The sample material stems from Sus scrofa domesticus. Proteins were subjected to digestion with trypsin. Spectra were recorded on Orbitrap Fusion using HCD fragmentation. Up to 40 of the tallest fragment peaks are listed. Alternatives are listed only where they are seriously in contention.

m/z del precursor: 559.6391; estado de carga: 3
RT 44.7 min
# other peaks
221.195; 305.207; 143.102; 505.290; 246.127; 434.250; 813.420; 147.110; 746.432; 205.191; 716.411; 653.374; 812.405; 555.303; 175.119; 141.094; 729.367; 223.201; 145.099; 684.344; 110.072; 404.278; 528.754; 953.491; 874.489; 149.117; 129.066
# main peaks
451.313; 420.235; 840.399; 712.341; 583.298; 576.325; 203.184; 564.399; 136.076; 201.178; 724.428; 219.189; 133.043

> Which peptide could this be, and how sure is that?
[iTRAQ8plex]-DYEQIC[Carbamidomethyl]LK[iTRAQ8plex]
Posterior probability: 0.99
Other possibilities: nothing close

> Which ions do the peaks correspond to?
133.043 (imm(C(cam))), 136.076 (imm(Y)), 420.235 (b1), 451.313 (y1), 555.303 (a2), 564.399 (y2), 583.298 (b2), 684.344 (a3), 712.341 (b3), 724.428 (y3), 812.405 (a4), 840.399 (b4)
Apparently also in the isolation window: [iTRAQ8plex]-EAALGAGFSDK[iTRAQ8plex] [z=3] - 505.290 (b2), 576.325 (b3), 653.374 (y3), 746.432 (b5), 874.489 (b7)